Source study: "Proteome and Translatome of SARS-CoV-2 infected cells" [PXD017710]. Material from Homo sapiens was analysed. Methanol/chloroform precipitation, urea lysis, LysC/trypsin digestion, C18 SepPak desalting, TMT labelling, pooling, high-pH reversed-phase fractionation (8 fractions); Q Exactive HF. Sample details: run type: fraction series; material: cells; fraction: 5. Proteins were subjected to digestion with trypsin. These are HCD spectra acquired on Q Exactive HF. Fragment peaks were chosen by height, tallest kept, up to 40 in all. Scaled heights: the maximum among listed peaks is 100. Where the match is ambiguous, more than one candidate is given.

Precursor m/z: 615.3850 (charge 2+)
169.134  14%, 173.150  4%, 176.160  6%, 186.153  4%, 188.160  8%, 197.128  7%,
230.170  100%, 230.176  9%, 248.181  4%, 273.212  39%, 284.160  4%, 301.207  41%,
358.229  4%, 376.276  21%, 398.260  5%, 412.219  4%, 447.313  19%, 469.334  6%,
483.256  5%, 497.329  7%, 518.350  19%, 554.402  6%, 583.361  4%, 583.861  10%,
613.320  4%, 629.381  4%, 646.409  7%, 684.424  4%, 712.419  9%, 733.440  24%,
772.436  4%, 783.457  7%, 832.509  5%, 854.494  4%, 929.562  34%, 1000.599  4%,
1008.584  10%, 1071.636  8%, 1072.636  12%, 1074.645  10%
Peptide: (+229.16)-APVSQAAK(+229.16), probability 99%
PTMs: a TMT 6/10/11-plex tag on the N-terminus and a TMT 6/10/11-plex tag on K8
Formula: C49[13C]8H98N12[15N]2O15
Precursor mass error: +0.8 ppm
Matched intensity: 78%
From protein: Exosome complex component 10 (EXOSC10, Q01780)
Position in protein: 703-710
Taxon: Homo sapiens
Measured neutral mass: 1228.755 Da
Stretches of unproven order: none
Peak identities:
- 376.276: y1
- 447.313: y2
- 518.350: y3
- 646.409: y4
- 733.440: y5
- 832.509: y6
- 929.562: y7
- 301.207: b1
- 398.260: b2
- 497.329: b3
- 712.419: b5
- 783.457: b6
- 854.494: b7
- 629.381: y4-NH3
- 273.212: a1
- 469.334: a3
- 684.424: a5
- 169.134: int PV-CO
- 197.128: int PV
- 284.160: int PVS
- 412.219: int PVSQ
- 483.256: int PVSQA
- 230.170: whole tag